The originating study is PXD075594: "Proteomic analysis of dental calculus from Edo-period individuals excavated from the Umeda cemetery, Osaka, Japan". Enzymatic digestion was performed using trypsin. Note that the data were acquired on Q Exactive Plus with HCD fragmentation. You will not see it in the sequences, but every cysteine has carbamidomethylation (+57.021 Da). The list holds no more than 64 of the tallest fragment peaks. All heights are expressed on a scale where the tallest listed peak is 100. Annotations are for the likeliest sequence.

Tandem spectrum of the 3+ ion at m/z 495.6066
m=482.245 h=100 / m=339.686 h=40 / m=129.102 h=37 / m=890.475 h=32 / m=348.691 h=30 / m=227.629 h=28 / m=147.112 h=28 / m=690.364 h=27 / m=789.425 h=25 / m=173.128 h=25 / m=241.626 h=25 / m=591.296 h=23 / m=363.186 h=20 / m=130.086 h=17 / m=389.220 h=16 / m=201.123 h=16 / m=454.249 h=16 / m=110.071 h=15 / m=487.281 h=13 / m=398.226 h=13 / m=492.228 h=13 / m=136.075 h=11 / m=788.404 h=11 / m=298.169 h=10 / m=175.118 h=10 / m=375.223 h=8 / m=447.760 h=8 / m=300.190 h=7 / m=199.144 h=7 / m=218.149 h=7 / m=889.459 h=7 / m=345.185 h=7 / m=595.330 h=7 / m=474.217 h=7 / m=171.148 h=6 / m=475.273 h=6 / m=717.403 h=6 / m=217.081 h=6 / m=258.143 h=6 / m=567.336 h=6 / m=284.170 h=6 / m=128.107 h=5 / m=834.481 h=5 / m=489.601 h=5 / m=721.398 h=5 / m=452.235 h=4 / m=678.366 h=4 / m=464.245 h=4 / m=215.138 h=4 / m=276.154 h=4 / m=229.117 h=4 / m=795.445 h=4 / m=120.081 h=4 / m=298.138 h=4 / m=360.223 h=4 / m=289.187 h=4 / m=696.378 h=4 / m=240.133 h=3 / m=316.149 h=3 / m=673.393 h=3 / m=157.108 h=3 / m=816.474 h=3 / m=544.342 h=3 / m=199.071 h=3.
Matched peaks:
- b4, 482.245
- b6-H2O^2, 339.686
- y1-H2O, 129.102
- y8, 890.475
- b6^2, 348.691
- y1, 147.112
- y6, 690.364
- y7, 789.425
- int. TV-CO, 173.128
- b4^2, 241.626
- y5, 591.296
- y3, 363.186
- y1-NH3, 130.086
- b7-H2O^2, 389.220
- int. TV, 201.123
- a4, 454.249
- imm H, 110.071
- b7^2, 398.226
- y4, 492.228
- b5^2, 298.169
- b8^2, 447.760
- int. TVV, 300.190
- int. VV, 199.144
- b3, 345.185
- b5, 595.330
- y4-H2O, 474.217
- int. VV-CO, 171.148
- int. ES, 217.081
- y2-H2O, 258.143
- a5, 567.336
- parent-H2O^3, 489.601
- b6-H2O, 678.366
- int. IT, 215.138
- y2, 276.154
- int. VE, 229.117
- b7, 795.445
- int. VES-H2O, 298.138
- b6, 696.378
- int. VES, 316.149
- int. ES-H2O, 199.071
Ranking:
1) RTSHITVVVESQ[Deamidated]K - 0.99
Monoisotopic mass: 1483.7995 Da | Precursor mass error: -1.0 ppm | Explained intensity: 79% | Bond coverage: 10 of 12 | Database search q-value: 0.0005 | Residues whose order the peaks leave open: R1-S3